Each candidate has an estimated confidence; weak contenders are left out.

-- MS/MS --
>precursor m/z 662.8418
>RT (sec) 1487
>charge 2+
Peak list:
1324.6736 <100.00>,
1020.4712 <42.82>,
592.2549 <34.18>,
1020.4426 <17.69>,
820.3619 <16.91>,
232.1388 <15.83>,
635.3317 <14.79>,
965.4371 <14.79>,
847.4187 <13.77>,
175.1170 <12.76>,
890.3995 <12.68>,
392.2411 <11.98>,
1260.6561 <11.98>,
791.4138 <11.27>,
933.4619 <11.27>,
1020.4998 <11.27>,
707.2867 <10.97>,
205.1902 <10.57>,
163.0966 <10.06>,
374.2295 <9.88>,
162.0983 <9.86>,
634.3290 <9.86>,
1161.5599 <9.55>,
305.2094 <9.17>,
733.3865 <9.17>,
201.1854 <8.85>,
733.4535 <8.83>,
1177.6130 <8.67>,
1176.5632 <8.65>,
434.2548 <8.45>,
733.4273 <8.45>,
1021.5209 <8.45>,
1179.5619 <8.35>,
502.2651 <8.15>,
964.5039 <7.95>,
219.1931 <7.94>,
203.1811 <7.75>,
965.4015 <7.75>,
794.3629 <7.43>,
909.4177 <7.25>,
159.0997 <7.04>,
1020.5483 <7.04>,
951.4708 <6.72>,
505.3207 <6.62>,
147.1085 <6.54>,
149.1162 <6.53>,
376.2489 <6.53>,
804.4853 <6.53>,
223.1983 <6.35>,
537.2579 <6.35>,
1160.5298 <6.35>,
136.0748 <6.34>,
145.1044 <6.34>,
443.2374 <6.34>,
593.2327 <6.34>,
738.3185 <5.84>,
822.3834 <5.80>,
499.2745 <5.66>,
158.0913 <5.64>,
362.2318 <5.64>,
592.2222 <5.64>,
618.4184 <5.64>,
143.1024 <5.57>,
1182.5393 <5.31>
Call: [+304.2054]-SLLDAC[+57.0215]EGR (0.99)
Modifications: an iTRAQ 8-plex tag on the N-terminus and carbamidomethylation on C6 | Chemical formula: C47[13C]7H93N16[15N]O19S | Monoisotopic mass: 1323.6760 Da | Precursor mass error: -5.2 ppm | Cleavages seen: 8 of 8 | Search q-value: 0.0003 | Source protein: Spectrin beta chain (SPTBN1, A0ABI7VQT8) | Order taken from the database: none
Marked peaks:
158.0913 y(1)-NH3
175.1170 y(1)
232.1388 y(2)
305.2094 intact tag
392.2411 b(1)
505.3207 b(2)
592.2549 y(5)
618.4184 b(3)
707.2867 y(6)
733.4273 b(4)
804.4853 b(5)
820.3619 y(7)
933.4619 y(8)
964.5039 b(6)
1324.6736 prec

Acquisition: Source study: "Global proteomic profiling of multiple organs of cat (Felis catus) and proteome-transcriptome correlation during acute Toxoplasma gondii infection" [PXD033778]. The sample comes from Felis catus. Experimental condition: time: 7 days post-infection. Digestion protease: trypsin. Instrument: TripleTOF 5600.